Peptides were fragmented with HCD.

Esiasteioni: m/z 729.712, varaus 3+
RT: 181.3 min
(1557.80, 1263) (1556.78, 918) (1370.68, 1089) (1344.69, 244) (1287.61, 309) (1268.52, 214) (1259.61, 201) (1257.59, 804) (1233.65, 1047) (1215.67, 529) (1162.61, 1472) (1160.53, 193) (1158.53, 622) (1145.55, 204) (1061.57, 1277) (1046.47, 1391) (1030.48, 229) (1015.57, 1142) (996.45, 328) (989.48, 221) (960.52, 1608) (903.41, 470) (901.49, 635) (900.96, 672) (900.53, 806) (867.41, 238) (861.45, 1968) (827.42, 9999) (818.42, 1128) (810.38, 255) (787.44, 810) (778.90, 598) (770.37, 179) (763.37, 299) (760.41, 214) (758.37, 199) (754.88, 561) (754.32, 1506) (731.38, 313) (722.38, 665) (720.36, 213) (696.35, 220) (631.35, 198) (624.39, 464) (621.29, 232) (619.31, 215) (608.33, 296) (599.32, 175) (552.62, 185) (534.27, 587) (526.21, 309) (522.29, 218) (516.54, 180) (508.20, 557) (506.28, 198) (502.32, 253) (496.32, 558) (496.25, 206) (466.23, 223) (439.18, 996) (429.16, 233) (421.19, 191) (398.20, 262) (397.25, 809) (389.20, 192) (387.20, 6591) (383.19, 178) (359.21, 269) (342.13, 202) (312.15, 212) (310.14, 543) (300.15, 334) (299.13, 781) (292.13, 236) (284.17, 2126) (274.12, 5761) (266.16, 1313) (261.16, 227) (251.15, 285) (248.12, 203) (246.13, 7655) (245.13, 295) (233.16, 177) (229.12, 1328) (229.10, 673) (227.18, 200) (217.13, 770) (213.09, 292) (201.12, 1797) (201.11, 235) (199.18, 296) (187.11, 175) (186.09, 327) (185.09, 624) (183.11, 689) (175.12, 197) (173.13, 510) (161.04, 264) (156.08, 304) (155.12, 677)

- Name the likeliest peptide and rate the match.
  C(+57.02)LLFPPDESIDLYQVIHK
Estimated confidence: confident
Close rivals: nothing close

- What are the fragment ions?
  173.13	internal SI-CO
183.11	internal SI-H2O
185.09	internal PD-CO
199.18	internal LL-CO
201.12	internal SI
213.09	internal PD
217.13	internal FP-CO
227.18	internal LL
229.12	internal ID
233.16	internal LF-CO
245.13	internal FP
246.13	a2
251.15	internal IH
261.16	internal LF
266.16	y2-H2O
274.12	b2
284.17	y2
292.13	internal YQ
310.14	internal PPD
342.13	internal PDE
359.21	a3
387.20	b3
397.25	y3
429.16	internal PDES
439.18	internal PPDE
496.32	y4
506.28	a4
526.21	internal PPDES
534.27	b4
608.33	y10^2
624.39	y5
778.90	y13^2
787.44	y6
818.42	y14-H2O^2
827.42	y14^2
900.53	y7
900.96	y15^2
1015.57	y8
1215.67	y10
1287.61	b11
1344.69	y11
1556.78	y13

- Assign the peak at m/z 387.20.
  The ion b3 accounts for m/z 387.20: the first 3 residues (CLL), charge 1+.